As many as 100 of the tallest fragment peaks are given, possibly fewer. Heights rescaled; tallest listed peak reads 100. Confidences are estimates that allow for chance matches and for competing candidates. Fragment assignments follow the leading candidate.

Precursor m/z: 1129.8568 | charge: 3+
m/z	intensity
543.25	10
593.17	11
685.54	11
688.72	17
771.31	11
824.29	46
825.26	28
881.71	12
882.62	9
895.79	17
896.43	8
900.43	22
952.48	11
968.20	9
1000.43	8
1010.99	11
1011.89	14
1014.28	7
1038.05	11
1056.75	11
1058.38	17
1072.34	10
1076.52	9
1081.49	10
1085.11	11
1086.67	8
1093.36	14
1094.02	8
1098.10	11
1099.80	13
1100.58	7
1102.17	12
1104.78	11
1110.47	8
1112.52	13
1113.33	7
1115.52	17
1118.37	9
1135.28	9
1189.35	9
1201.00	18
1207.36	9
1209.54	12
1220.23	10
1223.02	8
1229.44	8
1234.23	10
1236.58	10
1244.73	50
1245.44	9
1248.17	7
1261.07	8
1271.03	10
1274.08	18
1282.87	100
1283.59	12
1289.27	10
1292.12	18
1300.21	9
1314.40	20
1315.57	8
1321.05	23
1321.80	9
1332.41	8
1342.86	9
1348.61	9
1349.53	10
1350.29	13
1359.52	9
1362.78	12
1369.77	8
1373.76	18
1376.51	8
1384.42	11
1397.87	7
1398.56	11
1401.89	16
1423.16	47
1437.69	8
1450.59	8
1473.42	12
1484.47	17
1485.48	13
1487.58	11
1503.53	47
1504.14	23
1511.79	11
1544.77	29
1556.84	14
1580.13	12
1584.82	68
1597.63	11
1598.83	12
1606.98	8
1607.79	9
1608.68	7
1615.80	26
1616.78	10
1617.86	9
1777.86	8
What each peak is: 593.17 y5, 824.29 y7, 1314.40 y11, 1484.47 y13, 1597.63 y14, 1086.67 y19^2+, 1244.73 y21^2+, 1373.76 y23^2+, 1423.16 y24^2+, 1487.58 y25^2+, 543.25 b3, 771.31 b5, 900.43 b6, 1376.51 b9, 688.72 b9^2+, 895.79 b13^2+, 952.48 b14^2+, 1282.87 b20^2+, 1362.78 b21^2+, 1397.87 b22^2+, 1556.84 b25^2+, 1606.98 b26^2+, 1359.52 b9-NH3, 825.26 y7 13C, 1315.57 y11 13C, 1485.48 y13 13C
Suggested sequence: [+229.1629]-ALEVEEC[+57.0215]RC[+57.0215]PPGYIGLSC[+57.0215]QDC[+57.0215]APGYTR [0.99]
Calculated monoisotopic mass: 3386.5355 Da | Precursor mass error: +3.9 ppm | Intensity explained: 36% | Bond coverage: 15 of 26 | Source protein: Basement membrane-specific heparan sulfate proteoglycan core protein (HSPG2, P98160) | Organism: Homo sapiens

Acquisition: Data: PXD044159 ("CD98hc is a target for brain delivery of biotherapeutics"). Sample origin: Homo sapiens. The protease used was trypsin. How were the spectra acquired? On Orbitrap Fusion, using CID. Fragment m/z values are accurate only to about 0.5.